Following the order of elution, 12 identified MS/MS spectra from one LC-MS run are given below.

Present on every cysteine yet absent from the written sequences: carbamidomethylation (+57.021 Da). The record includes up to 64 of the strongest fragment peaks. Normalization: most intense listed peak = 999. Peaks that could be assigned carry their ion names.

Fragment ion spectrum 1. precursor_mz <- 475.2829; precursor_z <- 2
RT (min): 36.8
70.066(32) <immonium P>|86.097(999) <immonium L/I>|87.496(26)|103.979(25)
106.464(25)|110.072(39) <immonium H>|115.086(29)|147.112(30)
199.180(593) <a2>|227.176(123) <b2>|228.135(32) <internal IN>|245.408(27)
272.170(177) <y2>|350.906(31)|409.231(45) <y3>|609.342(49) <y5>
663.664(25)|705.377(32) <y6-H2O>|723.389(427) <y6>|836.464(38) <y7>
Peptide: LINSLHPR (prob. 0.98)
PTMs: none
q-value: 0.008

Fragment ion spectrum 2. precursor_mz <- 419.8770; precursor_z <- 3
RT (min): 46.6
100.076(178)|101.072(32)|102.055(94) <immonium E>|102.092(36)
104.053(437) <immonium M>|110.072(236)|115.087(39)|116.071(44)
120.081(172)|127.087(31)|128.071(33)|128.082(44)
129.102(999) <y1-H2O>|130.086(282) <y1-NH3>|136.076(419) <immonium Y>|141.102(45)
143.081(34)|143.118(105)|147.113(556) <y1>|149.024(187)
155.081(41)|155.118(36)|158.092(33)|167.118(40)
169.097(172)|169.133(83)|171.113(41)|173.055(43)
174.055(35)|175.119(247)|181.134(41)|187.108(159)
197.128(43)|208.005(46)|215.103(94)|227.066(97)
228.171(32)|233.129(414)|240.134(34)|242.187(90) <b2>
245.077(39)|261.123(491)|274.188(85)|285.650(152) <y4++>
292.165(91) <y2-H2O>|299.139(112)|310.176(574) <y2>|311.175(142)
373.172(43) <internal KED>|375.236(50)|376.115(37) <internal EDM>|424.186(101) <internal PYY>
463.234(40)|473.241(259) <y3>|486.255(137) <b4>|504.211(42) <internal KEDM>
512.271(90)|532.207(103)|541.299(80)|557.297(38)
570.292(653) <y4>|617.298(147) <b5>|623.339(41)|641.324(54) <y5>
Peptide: LKEDMAPYYK (prob. 0.99)
PTMs: none
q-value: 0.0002

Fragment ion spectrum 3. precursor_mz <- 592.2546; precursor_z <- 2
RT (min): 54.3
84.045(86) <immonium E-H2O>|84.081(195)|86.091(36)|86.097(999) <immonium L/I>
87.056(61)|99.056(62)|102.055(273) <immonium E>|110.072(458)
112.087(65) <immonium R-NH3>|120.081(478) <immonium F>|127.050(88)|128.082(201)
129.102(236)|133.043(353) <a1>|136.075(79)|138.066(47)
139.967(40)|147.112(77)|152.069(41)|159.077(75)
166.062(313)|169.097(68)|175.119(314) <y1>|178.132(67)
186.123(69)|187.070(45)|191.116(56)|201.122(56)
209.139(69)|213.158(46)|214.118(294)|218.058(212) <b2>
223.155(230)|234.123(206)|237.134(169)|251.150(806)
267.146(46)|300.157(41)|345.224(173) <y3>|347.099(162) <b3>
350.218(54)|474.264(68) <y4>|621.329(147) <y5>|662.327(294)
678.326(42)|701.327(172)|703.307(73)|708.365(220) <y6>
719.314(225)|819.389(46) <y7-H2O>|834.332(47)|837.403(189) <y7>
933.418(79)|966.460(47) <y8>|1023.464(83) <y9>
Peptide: CGEESFEGLR (prob. 0.99)
PTMs: only the fixed ones
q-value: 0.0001

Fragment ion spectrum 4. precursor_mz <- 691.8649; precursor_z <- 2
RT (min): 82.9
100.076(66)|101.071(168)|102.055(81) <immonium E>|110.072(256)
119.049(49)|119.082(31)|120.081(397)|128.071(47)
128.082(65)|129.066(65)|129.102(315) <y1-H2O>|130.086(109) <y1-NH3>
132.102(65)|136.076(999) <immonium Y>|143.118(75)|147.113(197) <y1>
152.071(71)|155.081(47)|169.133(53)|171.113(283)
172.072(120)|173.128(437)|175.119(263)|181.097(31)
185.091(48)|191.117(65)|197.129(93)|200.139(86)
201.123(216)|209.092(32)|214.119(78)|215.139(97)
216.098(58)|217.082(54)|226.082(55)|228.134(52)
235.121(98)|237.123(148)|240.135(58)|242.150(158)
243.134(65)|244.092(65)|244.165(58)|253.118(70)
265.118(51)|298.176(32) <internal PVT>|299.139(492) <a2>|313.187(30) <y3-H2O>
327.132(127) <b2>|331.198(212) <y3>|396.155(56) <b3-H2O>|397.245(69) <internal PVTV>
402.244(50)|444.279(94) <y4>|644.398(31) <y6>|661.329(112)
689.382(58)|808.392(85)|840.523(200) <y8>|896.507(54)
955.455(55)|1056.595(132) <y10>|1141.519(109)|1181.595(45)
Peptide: YYSEPVTVLPSK (prob. 0.99)
PTMs: none
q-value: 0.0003

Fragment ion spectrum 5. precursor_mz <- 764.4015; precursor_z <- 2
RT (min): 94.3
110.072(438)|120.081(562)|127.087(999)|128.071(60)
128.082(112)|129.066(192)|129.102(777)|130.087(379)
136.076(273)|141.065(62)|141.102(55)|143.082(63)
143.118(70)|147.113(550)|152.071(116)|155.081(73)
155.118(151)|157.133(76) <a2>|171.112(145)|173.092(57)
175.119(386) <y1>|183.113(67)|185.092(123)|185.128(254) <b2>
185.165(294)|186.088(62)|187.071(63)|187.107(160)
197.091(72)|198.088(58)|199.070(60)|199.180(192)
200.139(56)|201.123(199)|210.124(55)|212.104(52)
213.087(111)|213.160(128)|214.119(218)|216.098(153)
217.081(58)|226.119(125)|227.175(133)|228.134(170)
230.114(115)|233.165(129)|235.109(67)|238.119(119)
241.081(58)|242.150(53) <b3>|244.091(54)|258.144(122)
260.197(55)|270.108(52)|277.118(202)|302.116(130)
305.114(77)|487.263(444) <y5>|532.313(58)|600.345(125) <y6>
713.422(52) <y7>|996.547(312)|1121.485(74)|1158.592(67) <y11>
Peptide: LAGQGCDLIIPTGGR (prob. 0.90)
PTMs: only the fixed ones
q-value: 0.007

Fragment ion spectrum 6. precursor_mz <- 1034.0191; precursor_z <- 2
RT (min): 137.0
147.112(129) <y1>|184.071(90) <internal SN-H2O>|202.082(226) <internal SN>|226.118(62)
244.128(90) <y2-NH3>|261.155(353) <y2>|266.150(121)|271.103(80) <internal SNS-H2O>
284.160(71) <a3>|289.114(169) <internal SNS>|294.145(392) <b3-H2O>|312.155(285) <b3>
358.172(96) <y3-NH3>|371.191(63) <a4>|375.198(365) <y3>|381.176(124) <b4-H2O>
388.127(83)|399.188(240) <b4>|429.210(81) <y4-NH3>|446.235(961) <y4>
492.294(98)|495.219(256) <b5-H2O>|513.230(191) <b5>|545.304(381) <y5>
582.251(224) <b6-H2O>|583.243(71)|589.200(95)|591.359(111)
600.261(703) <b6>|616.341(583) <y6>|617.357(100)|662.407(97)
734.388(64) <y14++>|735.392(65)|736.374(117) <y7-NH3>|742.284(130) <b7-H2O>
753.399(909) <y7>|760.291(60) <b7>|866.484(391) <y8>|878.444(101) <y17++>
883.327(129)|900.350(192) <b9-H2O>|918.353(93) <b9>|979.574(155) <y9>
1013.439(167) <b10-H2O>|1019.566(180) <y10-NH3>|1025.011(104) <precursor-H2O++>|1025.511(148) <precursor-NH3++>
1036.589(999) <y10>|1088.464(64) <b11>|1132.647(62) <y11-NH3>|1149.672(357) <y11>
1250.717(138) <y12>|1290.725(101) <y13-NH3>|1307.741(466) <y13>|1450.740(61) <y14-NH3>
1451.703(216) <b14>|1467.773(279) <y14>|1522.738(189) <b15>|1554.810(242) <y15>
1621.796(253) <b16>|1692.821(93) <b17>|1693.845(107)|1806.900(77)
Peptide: (-17.03)-QTVSNSCGTIGLIHAVANNK (prob. 0.99)
PTMs: cyclisation to pyroglutamate on the N-terminus
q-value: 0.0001

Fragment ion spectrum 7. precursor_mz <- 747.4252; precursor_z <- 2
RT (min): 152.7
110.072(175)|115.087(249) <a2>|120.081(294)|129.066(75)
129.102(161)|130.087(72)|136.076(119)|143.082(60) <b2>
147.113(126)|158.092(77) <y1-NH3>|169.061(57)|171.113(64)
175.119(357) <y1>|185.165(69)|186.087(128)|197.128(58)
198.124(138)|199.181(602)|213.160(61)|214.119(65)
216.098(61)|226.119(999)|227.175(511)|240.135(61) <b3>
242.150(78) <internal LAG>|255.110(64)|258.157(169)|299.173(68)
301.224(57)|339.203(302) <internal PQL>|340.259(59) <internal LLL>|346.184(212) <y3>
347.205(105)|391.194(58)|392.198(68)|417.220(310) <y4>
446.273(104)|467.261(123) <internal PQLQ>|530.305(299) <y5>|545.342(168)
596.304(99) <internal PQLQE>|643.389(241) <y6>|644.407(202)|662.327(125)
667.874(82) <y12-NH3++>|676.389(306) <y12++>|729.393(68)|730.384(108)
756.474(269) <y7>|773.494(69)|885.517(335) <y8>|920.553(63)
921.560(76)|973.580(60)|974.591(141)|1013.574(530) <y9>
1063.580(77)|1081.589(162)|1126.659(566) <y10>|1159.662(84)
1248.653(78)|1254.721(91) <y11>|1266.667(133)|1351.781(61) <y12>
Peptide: AAPQLQELLLAGNR (prob. 0.99)
PTMs: none
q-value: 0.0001

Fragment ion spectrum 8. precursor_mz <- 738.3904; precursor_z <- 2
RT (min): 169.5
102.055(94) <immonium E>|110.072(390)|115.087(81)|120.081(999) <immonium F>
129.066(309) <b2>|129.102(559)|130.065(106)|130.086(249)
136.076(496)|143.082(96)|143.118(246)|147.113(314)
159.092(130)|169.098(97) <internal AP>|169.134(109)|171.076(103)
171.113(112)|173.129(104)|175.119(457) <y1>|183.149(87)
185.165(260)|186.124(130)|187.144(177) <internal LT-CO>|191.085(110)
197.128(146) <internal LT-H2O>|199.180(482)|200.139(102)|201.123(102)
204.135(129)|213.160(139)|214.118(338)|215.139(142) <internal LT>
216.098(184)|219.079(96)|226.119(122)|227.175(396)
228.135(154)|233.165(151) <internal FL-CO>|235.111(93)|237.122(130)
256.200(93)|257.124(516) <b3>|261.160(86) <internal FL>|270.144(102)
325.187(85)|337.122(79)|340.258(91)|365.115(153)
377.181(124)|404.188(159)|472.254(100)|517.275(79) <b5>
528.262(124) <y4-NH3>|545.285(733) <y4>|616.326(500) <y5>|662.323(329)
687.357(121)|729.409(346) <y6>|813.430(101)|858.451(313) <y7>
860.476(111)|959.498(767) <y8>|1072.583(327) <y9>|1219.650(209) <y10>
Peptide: GAQFLTELAPLCR (prob. 0.99)
PTMs: only the fixed ones
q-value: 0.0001

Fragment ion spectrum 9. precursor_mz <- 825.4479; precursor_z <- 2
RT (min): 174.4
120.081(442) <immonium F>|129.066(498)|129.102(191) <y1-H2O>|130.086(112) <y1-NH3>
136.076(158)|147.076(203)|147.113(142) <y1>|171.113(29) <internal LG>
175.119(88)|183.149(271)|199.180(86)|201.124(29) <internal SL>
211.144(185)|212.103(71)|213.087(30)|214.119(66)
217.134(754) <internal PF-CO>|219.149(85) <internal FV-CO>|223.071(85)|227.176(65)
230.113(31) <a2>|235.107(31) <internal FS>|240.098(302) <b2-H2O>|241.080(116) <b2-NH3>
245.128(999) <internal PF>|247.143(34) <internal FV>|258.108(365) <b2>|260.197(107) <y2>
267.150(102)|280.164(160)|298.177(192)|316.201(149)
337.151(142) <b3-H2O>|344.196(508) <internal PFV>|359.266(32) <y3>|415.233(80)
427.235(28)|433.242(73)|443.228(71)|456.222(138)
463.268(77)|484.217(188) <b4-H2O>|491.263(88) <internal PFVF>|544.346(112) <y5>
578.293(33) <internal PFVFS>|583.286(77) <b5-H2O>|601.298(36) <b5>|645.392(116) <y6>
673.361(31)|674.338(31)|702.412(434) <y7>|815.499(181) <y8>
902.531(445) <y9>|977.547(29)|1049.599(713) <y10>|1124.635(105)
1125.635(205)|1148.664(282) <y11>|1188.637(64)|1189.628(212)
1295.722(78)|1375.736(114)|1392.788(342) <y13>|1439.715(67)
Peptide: EQPFVFSLGTGQVIK (prob. 0.99)
PTMs: none
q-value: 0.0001

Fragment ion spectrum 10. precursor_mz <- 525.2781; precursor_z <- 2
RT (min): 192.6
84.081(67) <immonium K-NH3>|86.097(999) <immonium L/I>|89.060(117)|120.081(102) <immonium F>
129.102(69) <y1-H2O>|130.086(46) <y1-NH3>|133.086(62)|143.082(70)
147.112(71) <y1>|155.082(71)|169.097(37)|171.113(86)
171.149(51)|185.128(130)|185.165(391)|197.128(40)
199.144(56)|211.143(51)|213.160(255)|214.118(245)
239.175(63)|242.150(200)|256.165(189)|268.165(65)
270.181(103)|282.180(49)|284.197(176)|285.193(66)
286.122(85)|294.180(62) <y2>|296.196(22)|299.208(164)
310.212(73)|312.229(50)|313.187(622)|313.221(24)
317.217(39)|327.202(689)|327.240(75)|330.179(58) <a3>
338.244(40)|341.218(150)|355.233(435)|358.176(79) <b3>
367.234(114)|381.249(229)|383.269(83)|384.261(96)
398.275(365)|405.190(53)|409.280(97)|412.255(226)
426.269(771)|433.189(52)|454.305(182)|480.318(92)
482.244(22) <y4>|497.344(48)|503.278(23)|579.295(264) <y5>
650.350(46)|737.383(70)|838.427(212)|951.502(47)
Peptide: (-17.03)-QFVIPGMFK (prob. 0.99)
PTMs: cyclisation to pyroglutamate on the N-terminus
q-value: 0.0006
Probably mixed in: VLTSFGEAVK [z=2] - 213.160 -> b2 | 317.217 -> y3 | 503.278 -> y5 | 650.350 -> y6 | 737.383 -> y7 | 838.427 -> y8

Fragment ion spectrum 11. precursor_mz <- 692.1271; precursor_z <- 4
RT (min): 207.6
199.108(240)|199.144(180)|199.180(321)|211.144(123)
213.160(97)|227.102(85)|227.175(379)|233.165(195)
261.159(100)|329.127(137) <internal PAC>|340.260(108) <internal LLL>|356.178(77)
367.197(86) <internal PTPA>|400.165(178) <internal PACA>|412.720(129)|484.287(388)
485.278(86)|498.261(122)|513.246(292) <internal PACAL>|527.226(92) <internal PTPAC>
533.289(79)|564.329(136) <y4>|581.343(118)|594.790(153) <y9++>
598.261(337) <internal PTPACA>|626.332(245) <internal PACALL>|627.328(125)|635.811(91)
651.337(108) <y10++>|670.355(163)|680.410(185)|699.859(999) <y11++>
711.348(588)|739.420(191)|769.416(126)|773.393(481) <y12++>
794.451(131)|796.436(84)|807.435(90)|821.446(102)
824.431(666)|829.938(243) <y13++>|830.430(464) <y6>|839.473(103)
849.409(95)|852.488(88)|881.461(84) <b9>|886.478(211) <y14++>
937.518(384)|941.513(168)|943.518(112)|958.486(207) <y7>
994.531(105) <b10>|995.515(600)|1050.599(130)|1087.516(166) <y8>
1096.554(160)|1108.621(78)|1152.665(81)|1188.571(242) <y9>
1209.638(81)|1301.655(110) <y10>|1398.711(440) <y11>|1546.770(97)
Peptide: AVPTPACALLLLFPLTEQHENFRK (prob. 0.90)
PTMs: only the fixed ones
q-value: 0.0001

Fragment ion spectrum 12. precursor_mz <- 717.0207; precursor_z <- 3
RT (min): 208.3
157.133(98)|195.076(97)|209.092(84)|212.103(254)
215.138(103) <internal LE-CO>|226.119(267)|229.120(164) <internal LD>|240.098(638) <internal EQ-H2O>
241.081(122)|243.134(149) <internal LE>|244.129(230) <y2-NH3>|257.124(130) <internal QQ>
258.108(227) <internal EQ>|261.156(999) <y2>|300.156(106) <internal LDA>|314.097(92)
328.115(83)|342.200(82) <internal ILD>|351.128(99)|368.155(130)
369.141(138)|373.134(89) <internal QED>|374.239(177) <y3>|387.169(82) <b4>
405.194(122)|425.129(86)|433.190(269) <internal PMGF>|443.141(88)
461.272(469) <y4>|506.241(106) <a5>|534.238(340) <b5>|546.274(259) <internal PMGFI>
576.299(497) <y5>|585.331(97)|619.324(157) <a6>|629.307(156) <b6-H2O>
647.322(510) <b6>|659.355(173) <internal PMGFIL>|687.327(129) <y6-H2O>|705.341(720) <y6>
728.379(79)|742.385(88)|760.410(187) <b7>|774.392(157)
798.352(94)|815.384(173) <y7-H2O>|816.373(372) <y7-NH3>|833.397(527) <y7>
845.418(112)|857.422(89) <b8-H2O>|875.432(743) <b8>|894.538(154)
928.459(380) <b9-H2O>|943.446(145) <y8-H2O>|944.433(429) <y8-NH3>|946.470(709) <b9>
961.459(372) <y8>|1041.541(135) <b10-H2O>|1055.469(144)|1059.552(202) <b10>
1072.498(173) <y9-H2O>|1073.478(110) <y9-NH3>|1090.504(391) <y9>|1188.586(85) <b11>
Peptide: TPMGFILDALEQQEDSINK (prob. 0.99)
PTMs: none
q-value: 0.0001

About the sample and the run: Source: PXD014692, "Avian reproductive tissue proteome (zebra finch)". Origin (species): Taeniopygia guttata. Enzyme used for proteolysis: trypsin. Fragmentation by HCD; spectra measured on Q Exactive.